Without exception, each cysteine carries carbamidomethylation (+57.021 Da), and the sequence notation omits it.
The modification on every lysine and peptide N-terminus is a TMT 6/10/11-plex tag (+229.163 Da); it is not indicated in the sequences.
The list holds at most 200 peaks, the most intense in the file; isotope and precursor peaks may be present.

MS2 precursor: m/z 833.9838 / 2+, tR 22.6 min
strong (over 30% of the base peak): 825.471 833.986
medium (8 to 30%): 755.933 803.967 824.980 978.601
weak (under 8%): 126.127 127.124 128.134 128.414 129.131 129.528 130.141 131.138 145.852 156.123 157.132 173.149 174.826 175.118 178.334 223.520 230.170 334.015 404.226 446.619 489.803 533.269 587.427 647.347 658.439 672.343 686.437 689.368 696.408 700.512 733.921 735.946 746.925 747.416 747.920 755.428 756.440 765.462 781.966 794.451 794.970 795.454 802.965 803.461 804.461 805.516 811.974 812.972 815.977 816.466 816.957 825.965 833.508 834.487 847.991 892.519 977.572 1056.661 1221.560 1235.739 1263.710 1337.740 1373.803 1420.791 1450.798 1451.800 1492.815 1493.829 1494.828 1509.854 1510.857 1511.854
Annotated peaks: p++ = 833.986 | p-NH3++ = 825.471 | p-H2O++ = 824.980 | b_4+ = 978.601 | y_5+ = 689.368 | reporter = 128.134 | reporter = 127.124 | reporter = 126.127 | reporter = 129.131 | cleaved tag = 230.170 | reporter = 130.141 | p++ M+1 = 834.487 | b_1+ = 587.427 | b_8++ = 746.925 | y_4+ = 533.269 | y_1+ = 175.118 | y_5-NH3+ = 672.343 | reporter = 131.138 | y_3+ = 404.226 | b_2+ = 700.512 | b_7++ = 696.408 | b_4++ = 489.803 | b_7-H2O+ = 1373.803
Matches: {"KIYDREQTR": "99%"}
Theoretical neutral mass: 1665.9568 Da
Precursor mass error: -2.2 ppm
Share of listed intensity explained: 68%
Protein: Ras GTPase-activating-like protein IQGAP1 (IQGAP1, P46940)
Taxon: Homo sapiens

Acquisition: The sample is from Homo sapiens. Conditions of this sample: material: cultured cells. Digestion was done with trypsin. The instrument in this experiment was Orbitrap Fusion Lumos; ions were fragmented by HCD.